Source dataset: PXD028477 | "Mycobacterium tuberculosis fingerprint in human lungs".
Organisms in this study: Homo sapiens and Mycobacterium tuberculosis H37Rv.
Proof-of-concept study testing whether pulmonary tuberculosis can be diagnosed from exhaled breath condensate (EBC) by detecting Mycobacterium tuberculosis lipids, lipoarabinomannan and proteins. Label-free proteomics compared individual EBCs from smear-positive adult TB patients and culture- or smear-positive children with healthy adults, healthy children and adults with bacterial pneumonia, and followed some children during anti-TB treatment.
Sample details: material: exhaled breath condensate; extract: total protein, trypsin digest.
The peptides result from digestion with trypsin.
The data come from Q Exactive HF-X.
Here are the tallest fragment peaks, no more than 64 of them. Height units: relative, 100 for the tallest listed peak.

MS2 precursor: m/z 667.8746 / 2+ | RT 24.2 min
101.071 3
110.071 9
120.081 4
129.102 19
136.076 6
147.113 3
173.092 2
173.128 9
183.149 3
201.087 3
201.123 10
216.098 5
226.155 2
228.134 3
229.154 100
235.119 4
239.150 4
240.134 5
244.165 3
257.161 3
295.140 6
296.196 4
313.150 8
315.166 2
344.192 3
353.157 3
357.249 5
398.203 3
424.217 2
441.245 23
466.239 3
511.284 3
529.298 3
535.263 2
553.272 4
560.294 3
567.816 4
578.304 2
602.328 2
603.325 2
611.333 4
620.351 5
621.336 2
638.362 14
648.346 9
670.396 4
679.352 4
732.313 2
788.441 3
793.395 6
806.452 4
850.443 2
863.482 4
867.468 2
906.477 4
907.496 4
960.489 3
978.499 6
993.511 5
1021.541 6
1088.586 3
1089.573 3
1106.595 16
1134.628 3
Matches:
#1 LSINTHPSQKPL - 99%
Mods: none; Molecular formula: C59H99N17O18; Theoretical neutral mass: 1333.7354 Da; Cleavages seen: 9 of 11; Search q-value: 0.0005; Source protein: Complement C3 (C3, P01024)
Ion assignments: [(229.154, "y2+"), (357.249, "y3+"), (806.452, "y7+"), (907.496, "y8+"), (1021.541, "y9+"), (1134.628, "y10+"), (567.816, "y10++"), (611.333, "y11++"), (201.123, "b2+"), (529.298, "b5+"), (850.443, "b8+"), (978.499, "b9+"), (1106.595, "b10+"), (602.328, "b11++"), (788.441, "y7-H2O+"), (296.196, "b3-H2O+"), (648.346, "b6-H2O+"), (960.489, "b9-H2O+"), (1088.586, "b10-H2O+"), (1089.573, "b10-NH3+"), (173.128, "a2+"), (216.098, "int NT"), (226.155, "int KP"), (228.134, "int IN"), (235.119, "int HP"), (257.161, "int QK"), (295.140, "int PSQ-H2O"), (313.150, "int PSQ"), (315.166, "int SIN"), (344.192, "int SQK"), (353.157, "int NTH"), (441.245, "int PSQK"), (466.239, "int INTH"), (101.071, "immonium Q"), (110.071, "immonium H")]